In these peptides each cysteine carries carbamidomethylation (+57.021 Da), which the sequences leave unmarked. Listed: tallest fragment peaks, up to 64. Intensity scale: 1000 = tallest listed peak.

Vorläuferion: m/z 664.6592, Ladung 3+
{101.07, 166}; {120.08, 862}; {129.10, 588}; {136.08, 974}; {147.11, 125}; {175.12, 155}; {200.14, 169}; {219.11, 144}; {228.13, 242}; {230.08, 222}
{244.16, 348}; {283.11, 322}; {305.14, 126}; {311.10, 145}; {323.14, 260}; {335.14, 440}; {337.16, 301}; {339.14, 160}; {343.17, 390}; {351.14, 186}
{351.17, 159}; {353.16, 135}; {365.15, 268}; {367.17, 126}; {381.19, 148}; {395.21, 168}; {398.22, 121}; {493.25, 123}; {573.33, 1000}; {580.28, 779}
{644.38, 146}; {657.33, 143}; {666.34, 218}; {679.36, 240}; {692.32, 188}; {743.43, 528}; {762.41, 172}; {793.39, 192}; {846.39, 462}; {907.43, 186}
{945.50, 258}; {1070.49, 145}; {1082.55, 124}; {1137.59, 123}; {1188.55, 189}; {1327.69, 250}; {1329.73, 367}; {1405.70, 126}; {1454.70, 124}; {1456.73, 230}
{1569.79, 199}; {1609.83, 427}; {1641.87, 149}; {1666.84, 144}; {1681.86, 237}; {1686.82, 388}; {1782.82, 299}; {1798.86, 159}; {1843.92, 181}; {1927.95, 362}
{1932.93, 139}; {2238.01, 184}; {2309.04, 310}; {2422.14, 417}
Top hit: M[Oxidation]YDAAKLLYNNVSNFGR (very high, 99%)
Monoisotopic mass: 1990.9571 Da | Precursor mass error: -0.7 ppm | Share of listed intensity explained: 25% | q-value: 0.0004 | Measured neutral mass: 1990.956 Da | Stretches of unproven order: M1-Y2, D3-L8, N14-G16
Annotated peaks: 120.08 [F immonium]; 136.08 [Y immonium]; 175.12 [y1]; 283.11 [a2]; 311.10 [b2]; 493.25 [y4]; 580.28 [y5]; 679.36 [y6]; 793.39 [y7]; 907.43 [y8]; 1070.49 [y9]; 1681.86 [y15]

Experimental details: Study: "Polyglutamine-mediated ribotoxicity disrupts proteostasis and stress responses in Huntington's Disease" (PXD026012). The study covers Homo sapiens and Mus musculus. The proteins underwent trypsin digestion. Peaks come from MaxQuant's processed lists, in which most multiply charged fragments are given as 1+.